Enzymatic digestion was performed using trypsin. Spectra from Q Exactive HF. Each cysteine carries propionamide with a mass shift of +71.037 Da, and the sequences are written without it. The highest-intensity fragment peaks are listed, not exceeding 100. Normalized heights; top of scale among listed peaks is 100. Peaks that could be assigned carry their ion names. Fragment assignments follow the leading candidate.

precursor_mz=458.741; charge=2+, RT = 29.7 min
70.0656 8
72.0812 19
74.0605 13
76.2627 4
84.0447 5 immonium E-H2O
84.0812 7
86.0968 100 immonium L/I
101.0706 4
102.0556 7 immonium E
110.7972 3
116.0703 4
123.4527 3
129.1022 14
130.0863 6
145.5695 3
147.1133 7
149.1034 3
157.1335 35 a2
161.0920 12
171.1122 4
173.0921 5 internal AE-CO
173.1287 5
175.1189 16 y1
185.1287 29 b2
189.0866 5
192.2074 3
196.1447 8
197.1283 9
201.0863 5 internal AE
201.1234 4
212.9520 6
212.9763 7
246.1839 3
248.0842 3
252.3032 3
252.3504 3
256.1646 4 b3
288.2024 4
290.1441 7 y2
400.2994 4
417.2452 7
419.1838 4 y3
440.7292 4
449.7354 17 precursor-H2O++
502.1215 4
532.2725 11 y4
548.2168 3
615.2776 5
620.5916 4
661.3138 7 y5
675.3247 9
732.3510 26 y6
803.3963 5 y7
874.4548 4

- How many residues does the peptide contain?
  Peptide length = 8 residues.

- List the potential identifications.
  LAAELEDR
Estimated confidence: very strong, 99%

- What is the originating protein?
  Regulation of nuclear pre-mRNA domain-containing protein (RPRD1B, A0A3Q1MWX6), residues 263 to 270.

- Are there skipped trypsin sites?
  Zero missed sites.